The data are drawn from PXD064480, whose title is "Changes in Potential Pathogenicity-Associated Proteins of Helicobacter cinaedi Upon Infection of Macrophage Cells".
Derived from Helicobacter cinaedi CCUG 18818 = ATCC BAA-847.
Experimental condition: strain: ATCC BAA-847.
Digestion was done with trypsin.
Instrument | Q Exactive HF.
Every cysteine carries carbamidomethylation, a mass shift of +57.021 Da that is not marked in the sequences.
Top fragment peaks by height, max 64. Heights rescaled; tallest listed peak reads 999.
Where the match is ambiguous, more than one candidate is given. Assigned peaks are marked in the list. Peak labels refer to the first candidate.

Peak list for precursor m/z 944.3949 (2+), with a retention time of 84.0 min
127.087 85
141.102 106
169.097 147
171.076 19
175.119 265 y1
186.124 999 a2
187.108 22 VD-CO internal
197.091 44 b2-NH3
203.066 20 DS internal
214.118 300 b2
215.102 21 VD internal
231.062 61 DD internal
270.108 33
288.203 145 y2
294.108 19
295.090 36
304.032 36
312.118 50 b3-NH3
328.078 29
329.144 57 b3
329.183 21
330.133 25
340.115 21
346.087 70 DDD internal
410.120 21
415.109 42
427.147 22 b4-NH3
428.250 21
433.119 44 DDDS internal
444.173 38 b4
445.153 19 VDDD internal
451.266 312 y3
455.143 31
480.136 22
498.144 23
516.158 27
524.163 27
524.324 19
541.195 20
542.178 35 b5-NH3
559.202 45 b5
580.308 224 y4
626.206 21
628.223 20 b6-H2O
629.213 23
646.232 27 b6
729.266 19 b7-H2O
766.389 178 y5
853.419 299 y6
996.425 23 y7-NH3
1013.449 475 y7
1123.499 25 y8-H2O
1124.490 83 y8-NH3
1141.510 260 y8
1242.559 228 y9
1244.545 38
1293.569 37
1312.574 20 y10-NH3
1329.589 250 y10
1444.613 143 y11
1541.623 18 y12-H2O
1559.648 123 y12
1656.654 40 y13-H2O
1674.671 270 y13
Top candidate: NVDDDSTQCSWEYIR [99%]
Molecular formula: C78H114N22O31S | Monoisotopic mass: 1886.7741 Da | From protein: Alkanesulfonate monooxygenase (HCBAA847_2293, A0AAI8QI79) | Location: 16-30 | Protein's organism: Helicobacter cinaedi | Measured neutral mass: 1886.775 Da | Order not fixed by the main ion series: N1-V2